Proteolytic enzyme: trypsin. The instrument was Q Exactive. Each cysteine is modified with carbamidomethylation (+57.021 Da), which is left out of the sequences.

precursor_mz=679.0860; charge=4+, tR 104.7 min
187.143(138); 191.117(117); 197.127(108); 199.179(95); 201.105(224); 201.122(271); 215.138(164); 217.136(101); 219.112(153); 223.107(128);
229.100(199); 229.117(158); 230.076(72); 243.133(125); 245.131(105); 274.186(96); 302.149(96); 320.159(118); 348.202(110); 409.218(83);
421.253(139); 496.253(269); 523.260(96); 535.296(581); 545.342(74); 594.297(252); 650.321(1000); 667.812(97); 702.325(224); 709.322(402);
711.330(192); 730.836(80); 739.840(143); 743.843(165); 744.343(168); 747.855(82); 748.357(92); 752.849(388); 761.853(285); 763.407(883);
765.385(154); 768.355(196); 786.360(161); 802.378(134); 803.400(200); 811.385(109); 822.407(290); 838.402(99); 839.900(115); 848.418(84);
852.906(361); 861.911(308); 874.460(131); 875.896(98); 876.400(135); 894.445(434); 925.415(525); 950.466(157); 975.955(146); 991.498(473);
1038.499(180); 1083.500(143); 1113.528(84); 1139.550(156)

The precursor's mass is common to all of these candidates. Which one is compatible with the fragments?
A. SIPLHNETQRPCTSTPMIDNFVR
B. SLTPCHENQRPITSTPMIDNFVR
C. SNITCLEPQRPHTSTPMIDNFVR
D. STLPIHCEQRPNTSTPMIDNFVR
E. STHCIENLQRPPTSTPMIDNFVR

Option A: SIPLHNETQRPCTSTPMIDNFVR. b and y ions with a match: 15 for A, 13 for B, 11 for C, 11 for D and 12 for E.

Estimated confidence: very strong
Peak annotations: [(274.186, "y(2)"), (421.253, "y(3)"), (535.296, "y(4)"), (650.321, "y(5)"), (763.407, "y(6)"), (894.445, "y(7)"), (991.498, "y(8)"), (496.253, "y(8) 2+"), (1083.500, "y(18) 2+"), (768.355, "y(19) 3+"), (838.402, "y(21) 3+"), (201.122, "b(2)"), (811.385, "b(14) 2+"), (861.911, "b(15) 2+"), (975.955, "b(17) 2+"), (802.378, "b(14)-H2O 2+"), (852.906, "b(15)-H2O 2+"), (201.105, "int PM-CO"), (217.136, "int MI-CO"), (229.100, "int PM"), (229.117, "int ID"), (230.076, "int DN"), (245.131, "int MI"), (348.202, "int PLH")]